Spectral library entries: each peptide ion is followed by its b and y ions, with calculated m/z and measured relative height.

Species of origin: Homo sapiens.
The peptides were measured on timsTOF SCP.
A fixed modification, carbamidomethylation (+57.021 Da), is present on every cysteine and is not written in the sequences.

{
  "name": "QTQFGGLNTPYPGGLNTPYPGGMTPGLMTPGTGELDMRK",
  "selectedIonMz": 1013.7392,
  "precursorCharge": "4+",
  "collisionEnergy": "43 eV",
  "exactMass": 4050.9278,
  "peak_list": [[1418.6699,30,"b14"],[1374.6614,40,"y27++"],[1207.5742,35,"b11"],[1153.5525,34,"y22++"],[1103.5514,34,"y10"],[1023.4945,38,"y20++"],[1006.4986,62,"y9"],[949.4772,65,"y8"],[947.4581,53,"b9"],[848.4294,27,"y7"],[846.4105,60,"b8"],[801.9025,92,"y15++"],[732.3675,48,"b7"],[724.8654,100,"y13++"],[619.2834,58,"b6"],[552.2793,83,"y10++"],[505.2405,65,"b4"],[434.2544,40,"y3"],[358.1721,7,"b3"]]
}

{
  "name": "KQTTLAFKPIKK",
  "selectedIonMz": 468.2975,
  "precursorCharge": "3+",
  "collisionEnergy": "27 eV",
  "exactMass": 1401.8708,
  "peak_list": [[1128.6776,32,"b10"],[1045.6769,14,"y9"],[944.6292,21,"y8"],[918.5407,3,"b8"],[831.5451,29,"y7"],[790.4457,28,"b7"],[760.5080,44,"y6"],[643.3774,34,"b6"],[637.8952,31,"y11++"],[628.8899,35,"b11++"],[613.4396,88,"y5"],[573.8659,59,"y10++"],[572.3402,53,"b5"],[564.8424,40,"b10++"],[508.3004,32,"b9++"],[485.3446,100,"y4"],[472.8182,25,"y8++"],[459.2562,30,"b4"],[416.2762,40,"y7++"],[388.2918,51,"y3"],[380.7576,38,"y6++"],[358.2085,32,"b3"],[307.2234,7,"y5++"],[275.2078,38,"y2"],[257.1608,32,"b2"]]
}

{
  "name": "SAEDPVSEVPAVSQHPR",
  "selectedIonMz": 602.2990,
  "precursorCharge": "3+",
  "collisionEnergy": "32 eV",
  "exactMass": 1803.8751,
  "peak_list": [[891.4796,45,"y8"],[794.4268,45,"y7"],[759.3890,100,"y14++"],[723.3896,43,"y6"],[701.8755,74,"y13++"],[686.2991,52,"b7"],[653.3491,32,"y12++"],[603.8149,89,"y11++"],[560.2989,56,"y10++"],[537.2892,41,"y4"],[500.1987,74,"b5"],[495.7776,56,"y9++"],[446.2434,89,"y8++"],[409.2306,29,"y3"],[403.1460,44,"b4"],[288.1190,55,"b3"],[272.1717,79,"y2"]]
}

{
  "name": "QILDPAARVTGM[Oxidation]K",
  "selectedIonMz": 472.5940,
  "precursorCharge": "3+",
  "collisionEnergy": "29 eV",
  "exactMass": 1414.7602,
  "peak_list": [[946.5139,56,"y9"],[849.4611,31,"y8"],[778.4240,65,"y7"],[707.3869,60,"y6"],[587.8161,100,"y11++"],[531.2740,32,"y10++"],[473.7606,83,"y9++"],[470.2609,18,"b4"],[433.2481,52,"b8++"]]
}